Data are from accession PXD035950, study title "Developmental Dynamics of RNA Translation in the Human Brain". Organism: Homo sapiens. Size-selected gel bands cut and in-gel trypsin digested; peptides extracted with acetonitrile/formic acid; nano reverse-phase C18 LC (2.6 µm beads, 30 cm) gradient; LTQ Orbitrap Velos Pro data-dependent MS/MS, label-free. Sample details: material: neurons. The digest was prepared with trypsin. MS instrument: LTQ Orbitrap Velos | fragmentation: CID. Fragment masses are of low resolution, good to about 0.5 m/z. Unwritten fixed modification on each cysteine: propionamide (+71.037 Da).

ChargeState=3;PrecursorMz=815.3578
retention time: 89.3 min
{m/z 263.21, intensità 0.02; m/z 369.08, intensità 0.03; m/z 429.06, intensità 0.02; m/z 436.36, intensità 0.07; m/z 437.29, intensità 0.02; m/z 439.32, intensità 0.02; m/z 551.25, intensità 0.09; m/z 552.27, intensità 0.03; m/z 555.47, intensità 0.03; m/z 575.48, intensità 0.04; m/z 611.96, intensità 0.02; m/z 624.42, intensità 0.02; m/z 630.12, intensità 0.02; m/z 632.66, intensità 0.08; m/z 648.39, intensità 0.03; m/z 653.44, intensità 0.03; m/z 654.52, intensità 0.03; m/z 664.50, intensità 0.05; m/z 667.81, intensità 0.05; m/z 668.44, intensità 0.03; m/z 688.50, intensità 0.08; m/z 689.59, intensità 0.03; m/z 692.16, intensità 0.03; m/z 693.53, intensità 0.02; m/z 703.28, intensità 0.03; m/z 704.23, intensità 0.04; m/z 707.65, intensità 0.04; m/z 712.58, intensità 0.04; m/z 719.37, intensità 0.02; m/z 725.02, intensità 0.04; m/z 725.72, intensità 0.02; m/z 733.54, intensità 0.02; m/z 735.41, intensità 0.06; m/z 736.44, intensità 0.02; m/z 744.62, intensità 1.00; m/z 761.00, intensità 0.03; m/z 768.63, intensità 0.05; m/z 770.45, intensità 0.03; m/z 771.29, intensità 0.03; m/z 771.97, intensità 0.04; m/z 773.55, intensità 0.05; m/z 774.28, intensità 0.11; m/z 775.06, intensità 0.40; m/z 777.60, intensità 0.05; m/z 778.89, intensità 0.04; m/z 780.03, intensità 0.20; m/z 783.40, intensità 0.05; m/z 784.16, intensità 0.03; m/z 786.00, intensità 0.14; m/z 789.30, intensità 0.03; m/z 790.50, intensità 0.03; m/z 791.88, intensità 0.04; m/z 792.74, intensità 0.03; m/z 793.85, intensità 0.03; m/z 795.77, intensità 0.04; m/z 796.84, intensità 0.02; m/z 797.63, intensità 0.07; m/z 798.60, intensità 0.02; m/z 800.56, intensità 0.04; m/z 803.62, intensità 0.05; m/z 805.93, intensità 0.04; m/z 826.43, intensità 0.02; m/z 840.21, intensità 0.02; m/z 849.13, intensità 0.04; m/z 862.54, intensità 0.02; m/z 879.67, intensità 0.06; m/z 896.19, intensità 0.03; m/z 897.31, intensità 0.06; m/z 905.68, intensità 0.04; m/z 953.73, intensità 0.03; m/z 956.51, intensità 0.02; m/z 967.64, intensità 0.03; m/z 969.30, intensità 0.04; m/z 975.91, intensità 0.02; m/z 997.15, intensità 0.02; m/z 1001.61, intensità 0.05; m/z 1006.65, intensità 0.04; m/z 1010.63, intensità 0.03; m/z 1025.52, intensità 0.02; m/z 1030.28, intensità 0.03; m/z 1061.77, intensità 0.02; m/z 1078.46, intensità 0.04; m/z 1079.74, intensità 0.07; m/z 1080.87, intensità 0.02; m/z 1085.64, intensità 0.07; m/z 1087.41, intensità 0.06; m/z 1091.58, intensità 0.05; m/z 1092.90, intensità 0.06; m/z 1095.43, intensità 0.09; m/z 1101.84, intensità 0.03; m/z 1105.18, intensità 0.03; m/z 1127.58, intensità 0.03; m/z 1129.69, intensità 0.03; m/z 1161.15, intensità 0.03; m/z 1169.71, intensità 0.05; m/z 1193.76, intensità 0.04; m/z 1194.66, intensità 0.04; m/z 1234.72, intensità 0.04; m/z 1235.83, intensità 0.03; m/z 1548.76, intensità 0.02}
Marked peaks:
ion	m/z
y7	840.21
y8	897.31
b2	263.21
b5	653.44
b8	1078.46
b10^2	632.66
b13^2	774.28
b19-H2O^2	1095.43
Sequence: VYINYYDM[+15.9949]NAANVGWN[+0.9840]NSTFA, probability 0.15; else VYIN[+0.9840]YYDM[+15.9949]NAANVGWNNSTFA, probability 0.10; else VYINYYDM[+15.9949]N[+0.9840]AANVGWNNSTFA, probability 0.10; else VYINYYDM[+15.9949]NAANVGWNN[+0.9840]STFA, probability 0.05
The doubt is over which residue is modified.